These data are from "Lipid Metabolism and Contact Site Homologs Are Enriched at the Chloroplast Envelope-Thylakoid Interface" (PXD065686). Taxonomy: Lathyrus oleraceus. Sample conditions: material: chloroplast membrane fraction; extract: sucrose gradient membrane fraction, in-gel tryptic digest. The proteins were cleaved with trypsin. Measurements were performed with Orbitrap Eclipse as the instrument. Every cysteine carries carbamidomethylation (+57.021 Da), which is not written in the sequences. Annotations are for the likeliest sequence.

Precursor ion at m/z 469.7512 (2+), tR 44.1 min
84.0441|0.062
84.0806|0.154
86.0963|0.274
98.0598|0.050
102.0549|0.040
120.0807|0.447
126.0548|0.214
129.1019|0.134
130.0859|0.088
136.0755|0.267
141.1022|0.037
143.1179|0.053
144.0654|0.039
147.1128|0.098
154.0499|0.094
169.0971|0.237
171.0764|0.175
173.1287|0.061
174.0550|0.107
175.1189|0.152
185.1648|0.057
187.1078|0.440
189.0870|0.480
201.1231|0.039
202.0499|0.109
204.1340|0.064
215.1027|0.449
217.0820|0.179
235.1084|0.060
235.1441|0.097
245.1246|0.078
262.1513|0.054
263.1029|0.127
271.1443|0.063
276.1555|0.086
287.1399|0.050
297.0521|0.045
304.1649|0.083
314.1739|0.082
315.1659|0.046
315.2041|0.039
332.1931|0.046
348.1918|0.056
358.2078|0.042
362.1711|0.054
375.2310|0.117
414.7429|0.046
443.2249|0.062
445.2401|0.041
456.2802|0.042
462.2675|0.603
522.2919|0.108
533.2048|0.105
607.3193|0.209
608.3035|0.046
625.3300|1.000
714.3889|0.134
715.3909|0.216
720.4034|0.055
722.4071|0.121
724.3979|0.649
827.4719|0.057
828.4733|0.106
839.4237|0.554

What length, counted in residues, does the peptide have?
It has 8 residues.

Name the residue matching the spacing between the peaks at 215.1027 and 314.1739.
For a gap of 99.0712, the match is valine (V), with residue mass 99.0684.

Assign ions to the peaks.
86.0963 = imm L/I, 136.0755 = imm Y, 173.1287 = SL-CO internal, 175.1189 = y1+, 187.1078 = a2+, 201.1231 = SL internal, 215.1027 = b2+, 245.1246 = y2-NH3+, 262.1513 = y2+, 304.1649 = y5-H2O++, 314.1739 = b3+, 358.2078 = y3-NH3+, 375.2310 = y3+, 445.2401 = y4-NH3+, 462.2675 = y4+, 607.3193 = y5-H2O+, 608.3035 = y5-NH3+, 625.3300 = y5+, 724.3979 = y6+, 839.4237 = y7+

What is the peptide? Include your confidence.
VDVYSLSR (very high)

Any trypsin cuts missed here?
Count: 0.

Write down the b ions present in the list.
b2 and b3.

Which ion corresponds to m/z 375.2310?
Peak at m/z 375.2310, assigned y3+: the last 3 residues (LSR), charge 1+.